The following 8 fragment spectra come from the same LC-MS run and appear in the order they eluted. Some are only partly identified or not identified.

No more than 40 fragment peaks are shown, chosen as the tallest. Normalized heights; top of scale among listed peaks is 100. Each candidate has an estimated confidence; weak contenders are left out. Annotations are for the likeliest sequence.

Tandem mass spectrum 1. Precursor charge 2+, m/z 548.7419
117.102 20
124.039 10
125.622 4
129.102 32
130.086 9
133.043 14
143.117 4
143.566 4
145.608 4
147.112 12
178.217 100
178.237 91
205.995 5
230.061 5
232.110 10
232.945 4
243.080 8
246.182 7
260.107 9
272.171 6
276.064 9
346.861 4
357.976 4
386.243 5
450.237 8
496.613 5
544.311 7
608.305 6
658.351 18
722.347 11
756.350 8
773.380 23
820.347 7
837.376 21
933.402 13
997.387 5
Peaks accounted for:
  147.112 y1 +K
  246.182 y2 +V
  450.237 y4 +GM(+15.99)
  608.305 y6 +GT
  722.347 y7 +N
  837.376 y8 +D
  260.107 b2 +VC(+57.02)
  129.102 y1-H2O
  130.086 y1-NH3
  544.311 y6-CH4SO
  658.351 y7-CH4SO
  773.380 y8-CH4SO
  820.347 y8-NH3
  933.402 y9-CH4SO
  232.110 a2
  133.043 immonium C(cam)
Call: VC(+57.02)DNGTGM(+15.99)VK, probability 0.99

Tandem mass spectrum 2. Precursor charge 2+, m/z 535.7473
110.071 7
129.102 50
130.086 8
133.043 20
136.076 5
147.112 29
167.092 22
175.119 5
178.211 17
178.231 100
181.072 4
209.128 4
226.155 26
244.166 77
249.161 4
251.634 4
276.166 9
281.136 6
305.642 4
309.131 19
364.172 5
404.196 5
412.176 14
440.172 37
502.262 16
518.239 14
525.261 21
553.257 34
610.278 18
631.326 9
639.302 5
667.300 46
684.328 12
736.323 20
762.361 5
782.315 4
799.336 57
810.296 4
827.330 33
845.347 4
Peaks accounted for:
  147.112 y1 +K
  244.166 y2 +P
  404.196 y3 +C(+57.02)
  518.239 y5 +GG
  631.326 y6 +L
  762.361 y7 +M
  309.131 b2 +(+57.02)-HN
  440.172 b3 +M
  553.257 b4 +L
  610.278 b5 +G
  305.642 b5^2
  667.300 b6 +G
  827.330 b7 +C(+57.02)
  129.102 y1-H2O
  130.086 y1-NH3
  226.155 y2-H2O
  810.296 b7-NH3
  167.092 a1
  281.136 a2
  412.176 a3
  525.261 a4
  639.302 a6
  799.336 a7
  110.071 immonium H
  133.043 immonium C(cam)
Call: (+57.02)-HNMLGGC(+57.02)PK, probability 0.70

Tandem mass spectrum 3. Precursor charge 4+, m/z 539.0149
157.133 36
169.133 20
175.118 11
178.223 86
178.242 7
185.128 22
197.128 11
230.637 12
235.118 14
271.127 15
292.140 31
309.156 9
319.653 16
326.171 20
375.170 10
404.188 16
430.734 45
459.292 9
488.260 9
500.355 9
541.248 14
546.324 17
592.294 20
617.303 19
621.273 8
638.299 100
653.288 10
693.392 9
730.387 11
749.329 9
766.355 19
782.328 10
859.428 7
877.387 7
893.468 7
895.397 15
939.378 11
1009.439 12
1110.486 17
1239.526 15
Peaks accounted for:
  175.118 y1 +R
  404.188 y3 +S(+27.99)N
  541.248 y4 +H
  271.127 y4^2
  638.299 y5 +P
  319.653 y5^2
  766.355 y6 +Q
  895.397 y7 +E
  1009.439 y8 +N
  1110.486 y9 +T
  1239.526 y10 +E
  185.128 b2 +IA
  621.273 y5-NH3
  749.329 y6-NH3
  375.170 y6-NH3^2
  877.387 y7-H2O
  157.133 a2
  169.133 internal-PV-CO
  197.128 internal-PV
  235.118 internal-HP
  292.140 internal-PGH
  326.171 internal-PVE
  488.260 internal-PGHPV
  617.303 internal-PGHPVE
Call: IAPGHPVEIETNEQPHS(+27.99)NR, probability 0.85

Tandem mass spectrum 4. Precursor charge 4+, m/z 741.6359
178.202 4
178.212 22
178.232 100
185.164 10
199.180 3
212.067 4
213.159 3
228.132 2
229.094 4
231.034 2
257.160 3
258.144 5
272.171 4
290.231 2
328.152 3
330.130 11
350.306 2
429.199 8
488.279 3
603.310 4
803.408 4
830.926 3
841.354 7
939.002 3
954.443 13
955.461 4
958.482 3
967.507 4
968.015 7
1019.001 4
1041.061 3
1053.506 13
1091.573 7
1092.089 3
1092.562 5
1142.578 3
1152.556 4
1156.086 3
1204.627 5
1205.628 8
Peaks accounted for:
  488.279 y4
  603.310 y5 +D
  939.002 y16^2
  967.507 y17^2 +G
  1041.061 y18^2 +F
  1091.573 y19^2 +T
  1156.086 y20^2 +E
  1204.627 y21^2 +P
  803.408 y21^3
  213.159 b2 +VL
  257.160 y2-H2O
  258.144 y2-NH3
  185.164 a2
  968.015 y17^2 iso1
Call: VLNNNPETFGPQHRPVIEFAVDNVQK via the M+1 peak, probability 0.90

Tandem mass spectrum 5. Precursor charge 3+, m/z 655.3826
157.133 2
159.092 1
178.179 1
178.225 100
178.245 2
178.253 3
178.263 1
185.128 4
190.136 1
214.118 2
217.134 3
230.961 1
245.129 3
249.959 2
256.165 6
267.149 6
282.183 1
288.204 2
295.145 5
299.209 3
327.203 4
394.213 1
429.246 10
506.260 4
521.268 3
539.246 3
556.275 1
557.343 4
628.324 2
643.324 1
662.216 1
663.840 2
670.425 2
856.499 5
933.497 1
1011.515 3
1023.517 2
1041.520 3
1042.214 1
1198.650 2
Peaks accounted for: no ion series assigned
Call: no reliable match

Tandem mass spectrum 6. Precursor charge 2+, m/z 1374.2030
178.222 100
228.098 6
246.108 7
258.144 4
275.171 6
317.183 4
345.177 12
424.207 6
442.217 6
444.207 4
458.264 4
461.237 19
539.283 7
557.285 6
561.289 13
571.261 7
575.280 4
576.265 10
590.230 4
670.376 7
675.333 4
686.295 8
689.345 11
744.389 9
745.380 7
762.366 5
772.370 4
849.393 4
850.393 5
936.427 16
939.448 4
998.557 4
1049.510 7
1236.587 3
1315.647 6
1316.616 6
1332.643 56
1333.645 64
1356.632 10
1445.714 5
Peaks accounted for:
  561.289 y5
  675.333 y6 +N
  762.366 y7 +S
  849.393 y8 +S
  936.427 y9 +S
  1049.510 y10 +I
  1332.643 y12 +PW
  1445.714 y13 +I
  246.108 b3 +SSA
  345.177 b4 +V
  458.264 b5 +I
  744.389 b8 +TNA
  258.144 y2-H2O
  228.098 b3-H2O
  317.183 a4
  444.207 internal-PATSS
  850.393 y8 iso1
  1333.645 y12 iso1
Call: SSAVITNAPATSSLIPWISSSNPSTEK via the M+2 peak, probability 0.90

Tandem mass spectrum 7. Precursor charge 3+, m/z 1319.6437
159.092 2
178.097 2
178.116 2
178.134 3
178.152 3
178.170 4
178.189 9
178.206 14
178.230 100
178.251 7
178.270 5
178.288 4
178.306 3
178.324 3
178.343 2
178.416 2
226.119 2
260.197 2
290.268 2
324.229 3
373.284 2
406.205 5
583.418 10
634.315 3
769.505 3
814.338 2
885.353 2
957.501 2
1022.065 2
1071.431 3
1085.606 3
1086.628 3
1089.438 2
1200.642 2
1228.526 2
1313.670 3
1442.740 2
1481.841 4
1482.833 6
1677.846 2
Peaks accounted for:
  260.197 y2 +LK
  373.284 y3 +L
  583.418 y5 +PI
  769.505 y6 +W
  1200.642 y10
  1481.841 y13 +PAI
  1085.606 y19^2
  885.353 b8-NH3
  1071.431 b10-NH3
  1228.526 b12-H2O
  159.092 immonium W
  1482.833 y13 iso1
Call: QDKTENDAADTGDYM(+15.99)IKPQSFTPAIDTSQWPILLK via the M+3 peak, probability 0.40; else QDKTEN(+0.98)DAADTGDYM(+15.99)IKPQSFTPAIDTSQWPILLK via the M+2 peak, probability 0.15

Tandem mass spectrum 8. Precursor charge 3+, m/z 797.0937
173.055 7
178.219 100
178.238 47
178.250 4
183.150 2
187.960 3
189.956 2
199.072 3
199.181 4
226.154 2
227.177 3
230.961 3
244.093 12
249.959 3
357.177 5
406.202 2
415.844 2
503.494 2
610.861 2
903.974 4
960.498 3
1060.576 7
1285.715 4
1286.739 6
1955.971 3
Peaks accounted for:
  1060.576 y9
  1285.715 y11 +PK
  173.055 b2 +DG
  244.093 b3 +A
  357.177 b4 +I
Call: DGAILLFNGSDPKPVSIWTVMK via the M+1 peak, probability 0.55

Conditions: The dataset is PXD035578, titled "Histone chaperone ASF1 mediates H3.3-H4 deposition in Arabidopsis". Sample species: Arabidopsis thaliana. The sample: strain: Col-0; method: IP-MS, 140 min gradient, Orbitrap. The protease here was trypsin. The method of fragmentation was HCD.